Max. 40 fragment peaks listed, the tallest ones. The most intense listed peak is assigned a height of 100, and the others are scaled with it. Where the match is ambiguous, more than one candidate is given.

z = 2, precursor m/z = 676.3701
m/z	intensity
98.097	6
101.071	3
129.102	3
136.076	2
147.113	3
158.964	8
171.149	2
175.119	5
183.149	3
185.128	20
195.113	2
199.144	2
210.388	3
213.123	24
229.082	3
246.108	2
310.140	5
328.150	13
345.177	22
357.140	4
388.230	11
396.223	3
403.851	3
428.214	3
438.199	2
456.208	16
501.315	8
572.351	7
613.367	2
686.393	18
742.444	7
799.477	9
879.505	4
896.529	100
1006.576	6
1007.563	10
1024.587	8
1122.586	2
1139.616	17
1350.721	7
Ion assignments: y1 175.119, y4 388.230, y5 501.315, y6 572.351, y7 686.393, y8 799.477, y9 896.529, y10 1024.587, y11 1139.616, b2 213.123, b3 328.150, b4 456.208, y9-17 879.505, y10-17 1007.563, y11-17 1122.586, b2-18 195.113, b3-18 310.140, b4-18 438.199, a1 98.097, a2 185.128, a4 428.214, int(PINA) 396.223, imm. Q 101.071
Peptide matches:
- (+26)-VSDQPINAIGGVR, fair, 80%

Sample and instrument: Sample organism: Nitrososphaera viennensis EN76. Sample details: strain: EN76; material: membrane fraction; medium: freshwater medium with ammonium chloride and pyruvate; setting: continuous bioreactor culture; extract: n-dodecyl-beta-D-maltoside solubilised membrane proteins, gel bands. The protease used was trypsin. Data were collected on Q Exactive HF. Multiply charged fragments may be listed at their singly charged m/z, since the data were charge-deconvoluted.